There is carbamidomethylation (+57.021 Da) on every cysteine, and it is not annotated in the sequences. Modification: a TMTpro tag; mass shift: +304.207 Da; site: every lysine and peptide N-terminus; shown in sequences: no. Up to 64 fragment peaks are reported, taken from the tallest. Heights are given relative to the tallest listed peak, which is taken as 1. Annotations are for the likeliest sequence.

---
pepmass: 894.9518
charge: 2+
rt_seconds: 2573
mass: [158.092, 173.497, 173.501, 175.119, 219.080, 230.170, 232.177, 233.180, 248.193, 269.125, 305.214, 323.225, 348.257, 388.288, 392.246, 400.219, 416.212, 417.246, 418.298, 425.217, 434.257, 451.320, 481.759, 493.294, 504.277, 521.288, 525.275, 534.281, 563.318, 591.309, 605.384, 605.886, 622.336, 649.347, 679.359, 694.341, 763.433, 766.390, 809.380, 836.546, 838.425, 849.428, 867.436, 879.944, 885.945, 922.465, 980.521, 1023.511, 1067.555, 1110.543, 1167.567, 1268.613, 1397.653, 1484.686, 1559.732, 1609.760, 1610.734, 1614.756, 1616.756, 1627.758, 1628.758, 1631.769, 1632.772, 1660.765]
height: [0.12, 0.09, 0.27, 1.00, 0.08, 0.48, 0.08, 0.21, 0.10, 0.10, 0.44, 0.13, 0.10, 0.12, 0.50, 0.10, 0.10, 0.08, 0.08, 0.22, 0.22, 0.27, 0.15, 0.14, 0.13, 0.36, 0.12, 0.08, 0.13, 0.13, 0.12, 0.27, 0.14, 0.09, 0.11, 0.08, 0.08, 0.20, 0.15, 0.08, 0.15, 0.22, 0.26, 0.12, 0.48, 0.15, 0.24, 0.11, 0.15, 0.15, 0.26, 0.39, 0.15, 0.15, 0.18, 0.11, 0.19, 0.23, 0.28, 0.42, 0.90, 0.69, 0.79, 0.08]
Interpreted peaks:
mz,ion
175.119,y1+ +R
417.246,y3+ +LE
504.277,y4+ +S
591.309,y5+ +S
809.380,y7+ +SM
922.465,y8+ +I
1023.511,y9+ +T
1110.543,y10+ +S
1167.567,y11+ +G
1268.613,y12+ +T
1397.653,y13+ +E
392.246,b1+ +S
521.288,b2+ +E
622.336,b3+ +T
679.359,b4+ +G
766.390,b5+ +S
867.436,b6+ +T
980.521,b7+ +I
1067.555,b8+ +S
158.092,y1-NH3+
400.219,y3-NH3+
849.428,b6-H2O+
493.294,a2+
885.945,parent-H2O++
219.080,int SM
305.214,intact tag
First choice: SETGSTISMSSLER
Confidence: very strong, 99%
Elemental formula: C66[13C]7H126N18[15N]2O29S; Monoisotopic mass: 1787.8896 Da; Matched intensity: 44%; Bond coverage: 12 of 13; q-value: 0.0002; Protein's organism: Rattus norvegicus; Order not shown by the fragments: L12-E13

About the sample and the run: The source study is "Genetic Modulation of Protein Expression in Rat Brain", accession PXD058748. The origin of the sample is Rattus norvegicus. The sample: material: whole brain. Enzyme used for proteolysis: trypsin. Note that the data were acquired on Orbitrap Fusion with HCD fragmentation.